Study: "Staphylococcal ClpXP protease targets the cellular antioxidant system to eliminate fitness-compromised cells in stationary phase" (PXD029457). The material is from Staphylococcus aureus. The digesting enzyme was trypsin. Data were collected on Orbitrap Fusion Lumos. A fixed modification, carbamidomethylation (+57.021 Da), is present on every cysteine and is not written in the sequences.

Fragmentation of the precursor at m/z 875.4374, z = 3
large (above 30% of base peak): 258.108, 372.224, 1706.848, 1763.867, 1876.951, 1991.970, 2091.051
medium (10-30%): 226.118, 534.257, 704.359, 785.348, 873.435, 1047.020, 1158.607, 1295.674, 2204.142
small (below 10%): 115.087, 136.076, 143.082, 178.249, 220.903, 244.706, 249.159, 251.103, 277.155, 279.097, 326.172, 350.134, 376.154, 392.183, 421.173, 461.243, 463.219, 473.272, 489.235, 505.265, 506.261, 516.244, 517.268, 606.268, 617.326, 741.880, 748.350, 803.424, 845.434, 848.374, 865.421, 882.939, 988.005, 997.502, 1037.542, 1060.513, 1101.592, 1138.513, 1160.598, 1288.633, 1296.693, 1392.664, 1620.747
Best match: AADYLVDIGPGAGEHGGQIVSSGTPQK, 0.99
Modified residues: none
Formula: C113H178N32O40
Precursor error: +1.0 ppm
Intensity explained: 81%
Bonds covered: 16 of 26
Protein: UvrABC system protein A (uvrA, P63382)
Location: 553-579
Organism: Staphylococcus aureus
Neutral mass: 2623.290 Da
Ion assignments: y(3) 372.22 | y(4) 473.27 | y(6) 617.33 | y(7) 704.36 | y(8) 803.42 | y(11) 1101.59 | y(12) 1158.61 | y(13) 1295.67 | y(18) 1706.85 | y(19) 1763.87 | y(20) 1876.95 | y(21) 1991.97 | y(22) 2091.05 | y(23) 2204.14 | b(2) 143.08 | b(3) 258.11 | b(4) 421.17 | b(5) 534.26 | b(7) 748.35 | y(19)-H2O^2 873.44 | b(5)-H2O 516.24 | b(10)-H2O 997.50 | a(2) 115.09 | a(5) 506.26 | int. PQ 226.12 | int. YL-CO 249.16 | int. DY-CO 251.10 | int. YL 277.16 | int. DY 279.10 | int. ADY 350.13 | int. DYL 392.18 | int. ADYL 463.22 | imm(Y) 136.08